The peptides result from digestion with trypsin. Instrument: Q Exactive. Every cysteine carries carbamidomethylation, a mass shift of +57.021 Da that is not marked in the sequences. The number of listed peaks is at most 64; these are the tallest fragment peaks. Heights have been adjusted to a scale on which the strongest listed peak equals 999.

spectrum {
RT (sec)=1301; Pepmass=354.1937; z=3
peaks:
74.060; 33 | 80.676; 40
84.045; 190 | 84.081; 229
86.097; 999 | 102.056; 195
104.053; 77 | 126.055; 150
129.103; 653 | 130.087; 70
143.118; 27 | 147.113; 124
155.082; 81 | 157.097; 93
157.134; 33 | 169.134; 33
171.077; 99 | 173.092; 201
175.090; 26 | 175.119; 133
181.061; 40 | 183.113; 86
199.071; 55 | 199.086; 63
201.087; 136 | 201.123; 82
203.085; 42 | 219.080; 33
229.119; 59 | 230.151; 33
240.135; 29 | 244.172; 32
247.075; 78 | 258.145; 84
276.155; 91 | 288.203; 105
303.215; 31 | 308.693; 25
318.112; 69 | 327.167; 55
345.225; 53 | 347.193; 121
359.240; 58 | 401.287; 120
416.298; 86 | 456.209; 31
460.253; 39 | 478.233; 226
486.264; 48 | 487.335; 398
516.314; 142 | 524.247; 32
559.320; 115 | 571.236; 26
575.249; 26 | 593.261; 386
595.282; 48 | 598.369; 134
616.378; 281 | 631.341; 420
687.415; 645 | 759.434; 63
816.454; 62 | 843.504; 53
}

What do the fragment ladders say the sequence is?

Neutral precursor mass: 1059.559 Da, from m/z 354.1937 at charge 3+.

y ions: C-terminus first, starting mass water plus a proton (19.018):
y1 175.119: +156.101 = R
y2 288.203: +113.084 = L/I
y3 401.287: +113.084 = L/I
y4 516.314: +115.027 = D
y5 631.341: +115.027 = D
y6 759.434: +128.093 = K
Last y -> MH+ (whole peptide): 301.13 = an unassigned stretch

Combined: [301.13]KDDLLR. These steps give only the mass of each gap. I and L are not distinguished.

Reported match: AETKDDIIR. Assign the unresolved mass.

301.13 = AET (calculated 301.127)
Its calculated mass is 1059.556 Da, and the precursor gives 1059.559.

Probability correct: 99%
Fragment matches: 74.060 -> T immonium; 84.045 -> E-H2O immonium; 84.081 -> K-NH3 immonium; 86.097 -> L/I immonium; 102.056 -> E immonium; 173.092 -> a2; 175.119 -> y1; 201.087 -> b2; 288.203 -> y2; 401.287 -> y3; 486.264 -> y8-H2O²⁺; 516.314 -> y4; 631.341 -> y5; 759.434 -> y6
Looks chimeric with: ESGVAEAIRK [z=3] - 147.113 -> y1; 303.215 -> y2; 416.298 -> y3; 487.335 -> y4; 616.378 -> y5; 687.415 -> y6; 843.504 -> y8